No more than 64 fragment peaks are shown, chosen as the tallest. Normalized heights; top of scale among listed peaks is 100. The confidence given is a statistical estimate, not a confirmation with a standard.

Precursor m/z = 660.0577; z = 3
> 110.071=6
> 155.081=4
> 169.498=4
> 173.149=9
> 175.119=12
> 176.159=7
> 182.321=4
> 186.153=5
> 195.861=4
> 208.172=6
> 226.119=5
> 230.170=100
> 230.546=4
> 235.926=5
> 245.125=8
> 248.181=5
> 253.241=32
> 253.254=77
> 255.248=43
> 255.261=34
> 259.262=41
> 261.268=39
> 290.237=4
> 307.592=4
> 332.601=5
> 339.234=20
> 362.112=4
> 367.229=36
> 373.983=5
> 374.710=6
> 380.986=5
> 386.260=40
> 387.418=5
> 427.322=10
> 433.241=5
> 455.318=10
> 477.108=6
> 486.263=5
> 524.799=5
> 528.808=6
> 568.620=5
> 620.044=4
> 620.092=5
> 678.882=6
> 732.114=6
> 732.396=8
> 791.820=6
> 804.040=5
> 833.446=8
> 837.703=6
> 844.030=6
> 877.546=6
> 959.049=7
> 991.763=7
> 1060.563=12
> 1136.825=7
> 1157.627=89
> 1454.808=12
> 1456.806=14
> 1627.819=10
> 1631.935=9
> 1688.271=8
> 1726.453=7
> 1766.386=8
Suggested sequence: [+229.1629]-HPK[+229.1629]PGAVTSAAQLSR
Confidence in the match: fairly confident
Other contenders: none
Mods: a TMT 6/10/11-plex tag on the N-terminus and a TMT 6/10/11-plex tag on K3 | Monoisotopic mass: 1977.1525 Da | Mass error: -0.6 ppm | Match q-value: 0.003 | Protein: Multifunctional protein CAD (MGAL_10B027327, A0A8B6FPV1) | Protein positions: 1275-1289 | Protein's organism: Mytilus galloprovincialis | Order not fixed by the main ion series: P2-K3, P4-V7, S9-S14
Matched peaks: imm(H) (110.071), y1 (175.119), int(PGA) (226.119), intact tag (230.170), y2-17 (245.125), a1 (339.234), b1 (367.229), y4-17 (486.263), y7 (732.396), y8 (833.446), y12 (1157.627)

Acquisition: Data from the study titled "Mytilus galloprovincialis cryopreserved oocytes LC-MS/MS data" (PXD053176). Sample from Mytilus galloprovincialis. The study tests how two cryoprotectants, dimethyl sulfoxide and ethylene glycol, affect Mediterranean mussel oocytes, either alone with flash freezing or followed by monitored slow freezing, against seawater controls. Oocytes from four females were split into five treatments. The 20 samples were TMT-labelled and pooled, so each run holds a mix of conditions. enzyme=trypsin. Mass spectrometer used: LTQ Orbitrap Elite.